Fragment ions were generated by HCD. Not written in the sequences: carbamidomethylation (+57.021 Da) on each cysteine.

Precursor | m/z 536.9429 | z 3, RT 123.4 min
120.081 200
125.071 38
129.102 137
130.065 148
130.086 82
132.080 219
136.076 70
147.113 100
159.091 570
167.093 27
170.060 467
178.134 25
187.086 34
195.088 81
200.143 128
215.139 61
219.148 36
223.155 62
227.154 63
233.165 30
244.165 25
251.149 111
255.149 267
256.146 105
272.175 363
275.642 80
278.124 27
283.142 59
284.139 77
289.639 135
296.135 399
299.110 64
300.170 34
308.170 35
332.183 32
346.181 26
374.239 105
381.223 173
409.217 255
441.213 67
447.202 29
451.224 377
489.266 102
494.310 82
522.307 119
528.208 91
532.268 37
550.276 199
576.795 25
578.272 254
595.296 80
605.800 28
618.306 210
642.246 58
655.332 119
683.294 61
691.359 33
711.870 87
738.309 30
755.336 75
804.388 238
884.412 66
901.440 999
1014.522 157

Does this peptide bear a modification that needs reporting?
No, none.

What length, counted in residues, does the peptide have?
A total of 13 residues.

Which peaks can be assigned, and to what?
y1 = 147.113, y3 = 374.239, y4 = 489.266, y5 = 618.306, y6 = 804.388, y7 = 901.440, y7 2+ = 451.224, y8 = 1014.522, y11 2+ = 655.332, y12 2+ = 711.870, b2 = 300.170, b5 = 595.296, y1-H2O = 129.102, y1-NH3 = 130.086, y7-NH3 = 884.412, a2 = 272.175, int(GH-CO) = 167.093, int(GH) = 195.088, int(LT) = 215.139, int(HL-CO) = 223.155, int(HL) = 251.149, int(PW-CO) = 256.146, int(TGH-H2O) = 278.124, int(PW) = 284.139, int(TGH) = 296.135, int(GHL) = 308.170, int(LTGH) = 409.217, int(PWED) = 528.208, int(PWEDN) = 642.246, int(PWEDNL) = 755.336, Imm-W = 159.091

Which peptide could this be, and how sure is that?
WLTGHLPWEDNLK
Certainty: very high

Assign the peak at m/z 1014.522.
m/z 1014.522 is identified as y8, representing the last 8 residues (LPWEDNLK), charge 1+.